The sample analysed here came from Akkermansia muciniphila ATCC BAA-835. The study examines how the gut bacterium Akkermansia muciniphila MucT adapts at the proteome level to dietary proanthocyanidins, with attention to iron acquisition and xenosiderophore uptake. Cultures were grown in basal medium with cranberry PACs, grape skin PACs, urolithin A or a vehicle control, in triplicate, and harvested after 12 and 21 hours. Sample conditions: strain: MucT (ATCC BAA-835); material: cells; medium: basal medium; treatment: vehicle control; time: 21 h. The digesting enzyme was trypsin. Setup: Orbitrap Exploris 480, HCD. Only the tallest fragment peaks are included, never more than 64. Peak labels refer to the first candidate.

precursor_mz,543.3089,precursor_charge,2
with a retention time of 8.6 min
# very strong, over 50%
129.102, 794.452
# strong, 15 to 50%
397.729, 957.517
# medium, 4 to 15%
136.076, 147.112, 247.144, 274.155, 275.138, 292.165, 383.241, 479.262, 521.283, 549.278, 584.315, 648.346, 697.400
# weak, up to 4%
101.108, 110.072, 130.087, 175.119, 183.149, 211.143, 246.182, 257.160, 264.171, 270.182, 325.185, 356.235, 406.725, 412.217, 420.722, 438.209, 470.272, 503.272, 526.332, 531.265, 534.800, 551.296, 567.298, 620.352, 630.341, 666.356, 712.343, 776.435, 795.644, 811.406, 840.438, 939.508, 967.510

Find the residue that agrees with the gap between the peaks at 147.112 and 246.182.
Gap of 99.070 observed, consistent with residue mass 99.068 for valine (V).

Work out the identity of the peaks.
| m/z | ion |
|---|---|
| 147.112 | y1 +K |
| 246.182 | y2 +V |
| 383.241 | y3 +H |
| 470.272 | y4 +S |
| 584.315 | y5 +N |
| 697.400 | y6 +I |
| 794.452 | y7 +P |
| 397.729 | y7^2 |
| 957.517 | y8 +Y |
| 479.262 | y8^2 |
| 292.165 | b2 +KY |
| 840.438 | b7 |
| 420.722 | b7^2 |
| 939.508 | b8 +V |
| 129.102 | y1-H2O |
| 130.087 | y1-NH3 |
| 776.435 | y7-H2O |
| 274.155 | b2-H2O |
| 275.138 | b2-NH3 |
| 101.108 | a1 |
| 264.171 | a2 |
| 534.800 | p-NH3^2 |
| 183.149 | int. PI-CO |
| 211.143 | int. PI |
| 325.185 | int. PIN |
| 412.217 | int. PINS |
| 438.209 | int. NSHV |
| 549.278 | int. PINSH |
| 648.346 | int. PINSHV |
| 110.072 | Imm-H |
| 136.076 | Imm-Y |

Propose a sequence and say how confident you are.
KYPINSHVK 0.99